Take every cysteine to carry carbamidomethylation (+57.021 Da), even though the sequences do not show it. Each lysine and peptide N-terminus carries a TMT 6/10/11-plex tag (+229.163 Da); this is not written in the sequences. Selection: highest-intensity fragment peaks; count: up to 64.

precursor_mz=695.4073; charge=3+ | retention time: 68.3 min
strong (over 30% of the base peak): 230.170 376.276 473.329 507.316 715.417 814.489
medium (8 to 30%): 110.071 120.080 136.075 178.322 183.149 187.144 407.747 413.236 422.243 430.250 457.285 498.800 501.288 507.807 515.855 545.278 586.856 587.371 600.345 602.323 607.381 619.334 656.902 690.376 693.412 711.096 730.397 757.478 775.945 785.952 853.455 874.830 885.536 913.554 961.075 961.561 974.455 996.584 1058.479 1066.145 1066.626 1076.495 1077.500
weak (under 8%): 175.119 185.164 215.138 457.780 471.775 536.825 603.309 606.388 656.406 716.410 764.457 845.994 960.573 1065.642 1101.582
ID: GVDTLVVTNAAGGLNPK - 99%
Modified residues: only the fixed ones
Formula: C86[13C]8H160N22[15N]2O28
Mass error: -2.0 ppm
Backbone bonds with an ion: 10 of 16
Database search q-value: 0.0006
Source protein: Purine nucleoside phosphorylase (PNP, P00491)
Residues: 107-123
Measured neutral mass: 2083.200 Da
Order not shown by the fragments: G1-D3, T4-L5, T8-A10, G13-L14
Annotated peaks: 187.144 = internal-TL-CO; 215.138 = internal-TL; 230.170 = intact tag; 376.276 = y1; 407.747 = y6^2; 473.329 = y2; 501.288 = b3; 587.371 = y3; 715.417 = b5; 757.478 = y5; 814.489 = b6; 885.536 = y7; 913.554 = b7; 996.584 = b8-H2O

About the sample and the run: The biological material was derived from Homo sapiens. Experimental condition: material: cultured cells. Peptides were generated by digestion with trypsin. Fragmentation by HCD; spectra measured on Orbitrap Fusion Lumos.